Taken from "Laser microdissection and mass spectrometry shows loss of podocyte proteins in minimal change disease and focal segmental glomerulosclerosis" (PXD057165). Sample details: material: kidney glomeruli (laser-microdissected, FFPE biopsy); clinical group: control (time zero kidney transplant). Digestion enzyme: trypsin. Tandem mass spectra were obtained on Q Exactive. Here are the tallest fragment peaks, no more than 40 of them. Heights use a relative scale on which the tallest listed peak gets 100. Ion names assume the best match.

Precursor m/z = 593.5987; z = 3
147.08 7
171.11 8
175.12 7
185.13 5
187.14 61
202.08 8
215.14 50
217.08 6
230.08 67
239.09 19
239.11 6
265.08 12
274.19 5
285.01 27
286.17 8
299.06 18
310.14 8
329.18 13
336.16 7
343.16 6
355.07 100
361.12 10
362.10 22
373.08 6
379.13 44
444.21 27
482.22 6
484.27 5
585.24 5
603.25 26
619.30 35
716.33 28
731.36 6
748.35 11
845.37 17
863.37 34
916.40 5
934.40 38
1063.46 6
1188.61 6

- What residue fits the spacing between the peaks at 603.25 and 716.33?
  The spacing comes out at 113.08. That corresponds to leucine or isoleucine (L/I), residue mass 113.08.

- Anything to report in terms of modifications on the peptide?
  Yes (deamidation on N9).

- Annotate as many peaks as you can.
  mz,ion
175.12,y1
274.19,y2
619.30,y5
863.37,y7
934.40,y8
1063.46,y9
239.11,b2
603.25,b5
716.33,b6
845.37,b7
916.40,b8
585.24,b5-H2O
444.21,internal SNIE

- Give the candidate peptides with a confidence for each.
  THYSNIEAN[Deamidated]ESEEVR
Match probability: 0.98
Also possible: none in contention

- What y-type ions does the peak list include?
  y1, y2, y5, y7, y8 and y9.

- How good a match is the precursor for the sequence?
  The deviation from the calculated m/z of 593.5991 is -0.7 ppm.

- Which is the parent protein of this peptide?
  Calpain small subunit 1 (CAPNS1, P04632), residues 85 to 99.